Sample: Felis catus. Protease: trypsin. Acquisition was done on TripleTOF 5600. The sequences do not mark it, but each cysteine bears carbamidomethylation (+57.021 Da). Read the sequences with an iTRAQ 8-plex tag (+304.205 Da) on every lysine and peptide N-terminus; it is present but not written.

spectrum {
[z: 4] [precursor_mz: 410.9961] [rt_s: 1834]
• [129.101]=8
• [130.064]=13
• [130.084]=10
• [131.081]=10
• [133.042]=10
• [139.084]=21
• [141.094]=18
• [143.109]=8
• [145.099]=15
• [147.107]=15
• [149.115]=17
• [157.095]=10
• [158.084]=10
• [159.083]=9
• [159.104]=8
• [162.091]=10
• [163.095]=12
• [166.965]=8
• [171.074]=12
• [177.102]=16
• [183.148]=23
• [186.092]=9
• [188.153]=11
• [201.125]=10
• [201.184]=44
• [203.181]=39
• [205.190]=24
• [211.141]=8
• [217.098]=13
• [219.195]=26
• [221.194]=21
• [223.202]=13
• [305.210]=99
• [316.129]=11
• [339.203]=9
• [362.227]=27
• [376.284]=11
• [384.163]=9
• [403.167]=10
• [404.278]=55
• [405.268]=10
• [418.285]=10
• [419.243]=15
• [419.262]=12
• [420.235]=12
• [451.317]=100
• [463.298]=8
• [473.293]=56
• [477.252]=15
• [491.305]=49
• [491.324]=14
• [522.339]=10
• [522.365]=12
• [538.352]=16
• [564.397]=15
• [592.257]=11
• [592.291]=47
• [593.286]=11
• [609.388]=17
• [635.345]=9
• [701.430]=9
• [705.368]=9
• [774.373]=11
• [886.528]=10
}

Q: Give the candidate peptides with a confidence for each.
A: GDDLSTAILK (0.99)

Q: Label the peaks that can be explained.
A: 305.210 = intact tag, 362.227 = b1, 451.317 = y1, 477.252 = b2, 564.397 = y2, 592.291 = b3, 705.368 = b4, 774.373 = b5-H2O

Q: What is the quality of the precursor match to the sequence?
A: The m/z should be 410.9974 in theory, so the error is -3.2 ppm.

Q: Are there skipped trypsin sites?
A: No, none.

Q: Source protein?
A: Transitional endoplasmic reticulum ATPase (VCP, A0ABI7XMA1), residues 9 to 18.

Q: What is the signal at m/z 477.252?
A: Ion b2 is the peak at m/z 477.252: the first 2 residues (GD), charge 1+.